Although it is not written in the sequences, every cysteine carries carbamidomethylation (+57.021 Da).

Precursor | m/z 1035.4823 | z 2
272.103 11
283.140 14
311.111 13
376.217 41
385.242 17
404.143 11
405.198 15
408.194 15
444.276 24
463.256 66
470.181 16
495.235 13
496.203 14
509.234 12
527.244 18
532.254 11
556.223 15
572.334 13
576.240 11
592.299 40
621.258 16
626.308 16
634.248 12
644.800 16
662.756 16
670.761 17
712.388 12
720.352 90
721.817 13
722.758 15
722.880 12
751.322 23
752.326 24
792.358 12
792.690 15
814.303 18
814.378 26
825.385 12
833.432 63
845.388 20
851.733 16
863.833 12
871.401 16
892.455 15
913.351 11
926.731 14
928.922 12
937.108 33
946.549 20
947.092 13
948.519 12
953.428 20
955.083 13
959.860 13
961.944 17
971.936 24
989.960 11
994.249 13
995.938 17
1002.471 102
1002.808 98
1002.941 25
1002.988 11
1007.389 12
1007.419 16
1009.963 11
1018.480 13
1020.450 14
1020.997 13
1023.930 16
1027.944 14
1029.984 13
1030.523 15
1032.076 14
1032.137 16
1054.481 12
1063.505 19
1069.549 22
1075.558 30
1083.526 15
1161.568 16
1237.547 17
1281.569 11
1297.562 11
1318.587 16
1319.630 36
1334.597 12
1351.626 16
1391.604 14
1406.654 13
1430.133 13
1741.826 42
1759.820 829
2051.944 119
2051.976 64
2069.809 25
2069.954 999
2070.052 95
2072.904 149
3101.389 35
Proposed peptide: FYPEDVDEELIQESTQK (firm)
Chemical formula: C91H136N20O35
Matched intensity: 57%
Bonds covered: 10 of 16
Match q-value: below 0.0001
Precursor neutral mass: 2068.950 Da
Fragment ions: 283.14 -> a2, 376.22 -> y3, 408.19 -> b3, 463.26 -> y4, 556.22 -> PEDVD internal, 592.30 -> y5, 634.25 -> b5-H2O, 720.35 -> y6, 751.32 -> b6, 833.43 -> y7, 871.40 -> y15-H2O++, 953.43 -> y16-NH3++, 961.94 -> y16++, 1075.56 -> y9, 1237.55 -> b10, 1319.63 -> y11, 1741.83 -> y15-H2O, 1759.82 -> y15, 2069.95 -> parent

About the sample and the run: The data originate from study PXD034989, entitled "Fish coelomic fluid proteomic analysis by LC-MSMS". The digest was prepared with trypsin. Mass spectrometer: timsTOF Pro.